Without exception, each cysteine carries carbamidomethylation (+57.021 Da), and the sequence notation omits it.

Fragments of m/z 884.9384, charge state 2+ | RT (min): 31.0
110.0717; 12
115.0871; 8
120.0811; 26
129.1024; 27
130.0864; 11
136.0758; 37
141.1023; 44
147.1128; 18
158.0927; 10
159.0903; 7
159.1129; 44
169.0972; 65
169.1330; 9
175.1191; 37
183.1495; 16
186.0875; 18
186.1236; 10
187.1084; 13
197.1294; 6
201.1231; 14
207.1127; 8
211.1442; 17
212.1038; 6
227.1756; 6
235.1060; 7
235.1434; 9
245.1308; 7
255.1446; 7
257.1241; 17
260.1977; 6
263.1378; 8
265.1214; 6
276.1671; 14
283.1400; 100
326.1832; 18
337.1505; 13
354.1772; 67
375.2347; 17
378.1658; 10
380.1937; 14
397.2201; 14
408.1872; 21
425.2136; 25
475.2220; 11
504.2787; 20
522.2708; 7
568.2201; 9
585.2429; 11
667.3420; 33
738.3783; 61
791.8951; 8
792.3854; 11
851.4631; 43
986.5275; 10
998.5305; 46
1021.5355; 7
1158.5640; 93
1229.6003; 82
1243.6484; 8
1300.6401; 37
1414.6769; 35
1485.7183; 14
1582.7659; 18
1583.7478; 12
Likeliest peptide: SIPANGACFLAYEVTR
Est. probability: 99%
Modifications: only the fixed ones
Share of listed intensity explained: 45%
Backbone bonds with an ion: 11 of 15
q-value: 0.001
Residues the ladder does not order: S1-I2, P3-G6
Assigned peaks:
283.1400 → internal PAN
1158.5640 → y9
1229.6003 → y10
738.3783 → y6
998.5305 → y8
851.4631 → y7
136.0758 → imm(Y)
175.1191 → y1
667.3420 → y5
120.0811 → imm(F)
504.2787 → y4
375.2347 → y3
276.1671 → y2
201.1231 → b2
158.0927 → y1-NH3
522.2708 → b6-H2O

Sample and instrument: Proteolysis was carried out with trypsin. The spectra were recorded on Q Exactive.